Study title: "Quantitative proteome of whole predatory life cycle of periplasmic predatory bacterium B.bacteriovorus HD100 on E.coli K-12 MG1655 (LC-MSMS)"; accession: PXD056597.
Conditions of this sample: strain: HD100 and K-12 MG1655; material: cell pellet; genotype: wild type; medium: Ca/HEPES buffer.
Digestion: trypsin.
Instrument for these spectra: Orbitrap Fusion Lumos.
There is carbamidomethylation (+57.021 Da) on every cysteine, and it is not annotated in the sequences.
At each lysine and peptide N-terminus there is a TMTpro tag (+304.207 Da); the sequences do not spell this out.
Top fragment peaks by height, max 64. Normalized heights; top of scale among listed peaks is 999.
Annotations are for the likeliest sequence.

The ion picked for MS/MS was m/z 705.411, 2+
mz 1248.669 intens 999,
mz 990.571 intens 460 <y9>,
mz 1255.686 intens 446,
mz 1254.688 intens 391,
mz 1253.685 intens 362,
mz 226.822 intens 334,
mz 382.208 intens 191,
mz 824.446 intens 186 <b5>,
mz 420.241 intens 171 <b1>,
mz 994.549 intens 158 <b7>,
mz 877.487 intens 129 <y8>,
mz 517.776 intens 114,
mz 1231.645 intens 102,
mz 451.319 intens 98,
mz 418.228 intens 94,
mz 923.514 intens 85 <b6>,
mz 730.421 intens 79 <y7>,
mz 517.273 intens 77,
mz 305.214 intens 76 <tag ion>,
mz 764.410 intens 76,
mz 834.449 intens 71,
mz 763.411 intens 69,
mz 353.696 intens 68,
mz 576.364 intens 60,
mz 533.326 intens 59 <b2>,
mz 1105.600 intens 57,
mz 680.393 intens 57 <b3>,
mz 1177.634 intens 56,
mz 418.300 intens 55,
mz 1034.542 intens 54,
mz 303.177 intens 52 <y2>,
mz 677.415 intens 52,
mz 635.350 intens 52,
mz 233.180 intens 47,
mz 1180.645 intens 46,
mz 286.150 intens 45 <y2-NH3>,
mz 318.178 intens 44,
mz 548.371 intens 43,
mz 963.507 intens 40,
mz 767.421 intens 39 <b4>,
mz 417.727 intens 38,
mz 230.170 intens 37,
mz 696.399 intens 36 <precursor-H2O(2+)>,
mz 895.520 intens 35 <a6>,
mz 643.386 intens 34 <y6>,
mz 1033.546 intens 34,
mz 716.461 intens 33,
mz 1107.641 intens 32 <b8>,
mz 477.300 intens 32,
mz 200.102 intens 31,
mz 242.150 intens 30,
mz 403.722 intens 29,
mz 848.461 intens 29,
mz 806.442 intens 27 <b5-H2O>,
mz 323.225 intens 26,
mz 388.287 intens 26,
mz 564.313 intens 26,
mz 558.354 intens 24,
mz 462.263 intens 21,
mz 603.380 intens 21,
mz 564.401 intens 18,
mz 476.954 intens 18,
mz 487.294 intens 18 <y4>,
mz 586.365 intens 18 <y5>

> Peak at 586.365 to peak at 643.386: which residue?
The gap equals 57.021 and corresponds to glycine (G), which has a residue mass of 57.021.

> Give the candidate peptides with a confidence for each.
DLFSGVALQR (0.90)